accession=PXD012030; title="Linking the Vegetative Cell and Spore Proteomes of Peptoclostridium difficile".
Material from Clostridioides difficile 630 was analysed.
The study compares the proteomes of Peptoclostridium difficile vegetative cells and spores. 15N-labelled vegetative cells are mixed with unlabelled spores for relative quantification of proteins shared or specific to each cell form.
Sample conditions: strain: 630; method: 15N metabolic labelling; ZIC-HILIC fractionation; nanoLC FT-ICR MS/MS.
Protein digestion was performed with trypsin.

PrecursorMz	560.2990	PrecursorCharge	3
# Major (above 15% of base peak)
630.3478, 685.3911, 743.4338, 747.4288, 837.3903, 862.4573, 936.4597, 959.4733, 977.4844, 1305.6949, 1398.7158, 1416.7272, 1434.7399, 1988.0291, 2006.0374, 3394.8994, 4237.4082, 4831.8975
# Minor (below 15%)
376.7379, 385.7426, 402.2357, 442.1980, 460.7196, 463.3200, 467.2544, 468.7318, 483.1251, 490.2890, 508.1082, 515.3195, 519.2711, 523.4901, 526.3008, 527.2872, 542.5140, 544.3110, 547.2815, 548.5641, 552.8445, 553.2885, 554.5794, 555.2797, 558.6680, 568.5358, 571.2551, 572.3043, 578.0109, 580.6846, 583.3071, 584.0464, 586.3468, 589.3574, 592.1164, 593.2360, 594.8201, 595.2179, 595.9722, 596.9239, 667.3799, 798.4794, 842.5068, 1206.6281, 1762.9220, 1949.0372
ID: NPRDPEQVIDIPASK (0.90)
Chemical formula: C72H119N21O25
Theoretical neutral mass: 1677.8686 Da
Precursor mass error: +3.9 ppm
Explained intensity: 17%
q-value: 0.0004
Source protein: Non-specific DNA-binding protein HBsu signal recognition particle-like (SRP) component (hupA, Q180Z4)
Location: 62-76
Organism: Clostridioides difficile
Ions assigned: 402.24 = y4 | 515.32 = y5 | 630.35 = y6 | 743.43 = y7 | 842.51 = y8 | 837.39 = b7 | 936.46 = b8 | 468.73 = b8^2